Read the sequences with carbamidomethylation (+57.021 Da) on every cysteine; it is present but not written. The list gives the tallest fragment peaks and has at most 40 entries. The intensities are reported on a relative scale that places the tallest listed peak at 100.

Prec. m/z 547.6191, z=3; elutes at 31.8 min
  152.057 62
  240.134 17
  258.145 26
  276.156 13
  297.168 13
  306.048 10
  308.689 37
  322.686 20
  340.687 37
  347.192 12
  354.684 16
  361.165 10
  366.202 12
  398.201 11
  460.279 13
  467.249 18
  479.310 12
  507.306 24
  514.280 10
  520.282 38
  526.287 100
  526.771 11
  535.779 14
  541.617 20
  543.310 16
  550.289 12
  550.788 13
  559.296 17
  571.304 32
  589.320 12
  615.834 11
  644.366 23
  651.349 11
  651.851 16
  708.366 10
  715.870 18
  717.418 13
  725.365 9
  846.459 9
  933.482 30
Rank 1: GM(+15.99)RPIHSEKELAEK (confidence 99%)
PTMs: oxidation on M2
Formula: C69H117N21O23S
Precursor error: +0.2 ppm
Explained intensity: 56%
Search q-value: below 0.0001
Source protein: Pyruvate carboxylase (pyc, Q5LU87)
Residues: 170-183
Organism: Ruegeria pomeroyi
Precursor neutral mass: 1639.835 Da
Peak annotations: 258.145 [y2-18], 276.156 [y2], 297.168 [b3-64], 347.192 [y3], 354.684 [b6^2], 361.165 [b3], 398.201 [b7^2], 460.279 [y4], 467.249 [y8^2], 507.306 [b5-64], 514.280 [int. M(+15.99)RPI], 526.287 [precursor-64^3], 526.771 [b9^2], 535.779 [y9^2], 541.617 [precursor-18^3], 543.310 [a5], 571.304 [b5], 589.320 [y5], 644.366 [b6-64], 708.366 [b6], 717.418 [y6], 846.459 [y7], 933.482 [y8]

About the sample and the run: Species in the dataset: Alteromonas macleodii and Ruegeria pomeroyi DSS-3. Sample conditions: strain: DSS-3; material: cells; medium: glucose + acetate. Proteolytic enzyme: trypsin. The data come from Orbitrap Fusion.